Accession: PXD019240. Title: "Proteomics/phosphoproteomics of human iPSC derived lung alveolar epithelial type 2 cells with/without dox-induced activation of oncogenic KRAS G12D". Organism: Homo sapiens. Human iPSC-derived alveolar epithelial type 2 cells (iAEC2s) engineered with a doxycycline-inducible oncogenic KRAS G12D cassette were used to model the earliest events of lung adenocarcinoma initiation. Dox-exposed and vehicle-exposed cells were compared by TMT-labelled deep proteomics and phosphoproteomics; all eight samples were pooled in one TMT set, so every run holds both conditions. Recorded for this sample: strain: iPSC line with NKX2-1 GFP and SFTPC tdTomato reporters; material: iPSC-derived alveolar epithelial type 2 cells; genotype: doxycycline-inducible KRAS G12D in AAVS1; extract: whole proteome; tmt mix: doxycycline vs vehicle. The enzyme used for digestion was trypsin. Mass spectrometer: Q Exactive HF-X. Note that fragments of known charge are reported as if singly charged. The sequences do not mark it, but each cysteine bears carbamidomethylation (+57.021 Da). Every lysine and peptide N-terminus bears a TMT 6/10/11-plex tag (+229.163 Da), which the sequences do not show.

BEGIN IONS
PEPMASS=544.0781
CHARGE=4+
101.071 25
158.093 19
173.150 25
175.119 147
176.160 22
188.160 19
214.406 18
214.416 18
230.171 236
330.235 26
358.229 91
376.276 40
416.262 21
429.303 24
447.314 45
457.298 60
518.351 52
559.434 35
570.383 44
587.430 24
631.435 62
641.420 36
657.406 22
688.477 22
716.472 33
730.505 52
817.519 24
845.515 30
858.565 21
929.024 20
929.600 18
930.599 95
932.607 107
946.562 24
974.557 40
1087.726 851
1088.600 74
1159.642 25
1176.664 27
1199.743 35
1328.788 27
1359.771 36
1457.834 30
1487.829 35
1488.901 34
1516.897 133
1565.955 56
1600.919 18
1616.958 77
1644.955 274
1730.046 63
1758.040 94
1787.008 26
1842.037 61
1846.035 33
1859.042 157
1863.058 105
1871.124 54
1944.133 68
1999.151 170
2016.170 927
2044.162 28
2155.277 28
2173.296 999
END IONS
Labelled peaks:
y1 175.119
y3 416.262
y5 657.406
y8 1199.743
y9 1328.788
y10 1457.834
b1 587.430
b2 716.472
b3 845.515
b4 974.557
b5 1088.600
b6 1159.642
b7 1516.897
b8 1644.955
b9 1758.040
b10 1871.124
y1-NH3 158.093
a1 559.434
a2 688.477
a3 817.519
a4 946.562
a7 1488.901
a8 1616.958
a9 1730.046
prec 2173.296
immonium Q 101.071
tag ion 230.171
Candidate: KEEENAKQILQR
P(correct): 0.99
Modified residues: only the fixed ones; Formula: C86[13C]12H168N23[15N]3O28; Protein: Solute carrier family 2, facilitated glucose transporter member 3 (SLC2A3, P11169); Location: 217-228; Observed mass: 2172.283 Da; Stretches of unproven order: none